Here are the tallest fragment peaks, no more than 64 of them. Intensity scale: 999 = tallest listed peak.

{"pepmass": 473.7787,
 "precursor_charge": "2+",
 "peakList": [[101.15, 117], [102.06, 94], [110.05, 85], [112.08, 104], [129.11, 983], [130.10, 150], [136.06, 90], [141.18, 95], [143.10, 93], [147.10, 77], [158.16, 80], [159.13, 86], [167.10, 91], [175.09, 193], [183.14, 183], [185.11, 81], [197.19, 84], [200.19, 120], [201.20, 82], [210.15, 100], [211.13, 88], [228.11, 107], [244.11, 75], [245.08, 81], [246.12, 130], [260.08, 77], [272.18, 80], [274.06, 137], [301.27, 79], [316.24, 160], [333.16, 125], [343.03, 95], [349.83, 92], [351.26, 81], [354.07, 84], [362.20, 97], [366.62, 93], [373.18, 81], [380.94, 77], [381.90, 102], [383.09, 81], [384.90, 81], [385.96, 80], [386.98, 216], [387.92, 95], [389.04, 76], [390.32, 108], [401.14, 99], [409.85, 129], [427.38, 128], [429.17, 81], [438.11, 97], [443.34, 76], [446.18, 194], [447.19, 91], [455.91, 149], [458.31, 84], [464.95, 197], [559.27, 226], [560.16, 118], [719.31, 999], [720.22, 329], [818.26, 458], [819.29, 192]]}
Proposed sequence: KVC(cam)LIASR - 99%
Mods: carbamidomethylation on C3; Theoretical neutral mass: 945.5430 Da; Bond coverage: 6 of 7; Neutral mass: 945.543 Da
Explained peaks:
y1: 175.09
a2: 200.19
b2-H2O: 210.15
b2: 228.11
y2-H2O: 244.11
y2-NH3: 245.08
y3: 333.16
y7²⁺: 409.85
y4-NH3: 429.17
y4: 446.18
precursor-H2O²⁺: 464.95
y5: 559.27
y6: 719.31
y6 isotope: 720.22
y7: 818.26
y7 isotope: 819.29

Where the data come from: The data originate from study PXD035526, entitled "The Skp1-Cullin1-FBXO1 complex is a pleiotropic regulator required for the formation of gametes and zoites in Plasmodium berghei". The biological material was derived from Plasmodium berghei anka. Low-resolution MS/MS; allow 0.5 m/z on fragment masses.